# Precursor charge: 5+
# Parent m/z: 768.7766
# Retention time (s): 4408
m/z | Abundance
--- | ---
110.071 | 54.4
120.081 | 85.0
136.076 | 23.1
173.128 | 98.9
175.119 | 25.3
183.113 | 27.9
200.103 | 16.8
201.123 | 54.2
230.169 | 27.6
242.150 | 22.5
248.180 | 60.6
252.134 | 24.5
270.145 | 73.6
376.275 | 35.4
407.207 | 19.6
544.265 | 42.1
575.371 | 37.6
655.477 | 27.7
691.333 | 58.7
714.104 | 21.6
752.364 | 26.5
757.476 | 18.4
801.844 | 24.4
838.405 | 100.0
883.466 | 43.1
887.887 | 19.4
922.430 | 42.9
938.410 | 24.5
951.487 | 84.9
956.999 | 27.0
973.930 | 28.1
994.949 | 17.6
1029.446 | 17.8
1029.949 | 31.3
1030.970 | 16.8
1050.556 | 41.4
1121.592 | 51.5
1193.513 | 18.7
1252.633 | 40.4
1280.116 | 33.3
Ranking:
* (tmt)-ISSIQATTAAGSGHPTSC(cam)C(cam)SAAEIMAVLFFHTMR	probable
Chemical formula: C161[13C]4H264N45[15N]O51S4
Theoretical neutral mass: 3838.8466 Da
Observed mass: 3838.847 Da
Order taken from the database: I1-I24, T32-M33
Fragment matches: 175.119: y1 | 407.207: y3 | 544.265: y4 | 691.333: y5 | 838.405: y6 | 951.487: y7 | 1050.556: y8 | 1121.592: y9 | 1252.633: y10 | 200.103: internal AAG | 110.071: imm(H) | 120.081: imm(F) | 230.169: whole tag

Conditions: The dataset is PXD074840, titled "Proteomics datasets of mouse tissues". The sample is from Mus musculus. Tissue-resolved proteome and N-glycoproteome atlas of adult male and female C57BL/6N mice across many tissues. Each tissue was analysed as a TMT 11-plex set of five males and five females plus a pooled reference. Tissue lysis in RIPA, acetone precipitation, trypsin digestion, TMT11plex labelling, ZIC-HILIC glycopeptide enrichment; Vanquish Neo nanoLC, Orbitrap Exploris 240, DDA stepped HCD. The sample: strain: C57BL/6N; sex: male and female mixed in TMT set. Protease used: trypsin. MS/MS on Orbitrap Exploris 240, fragmentation by HCD.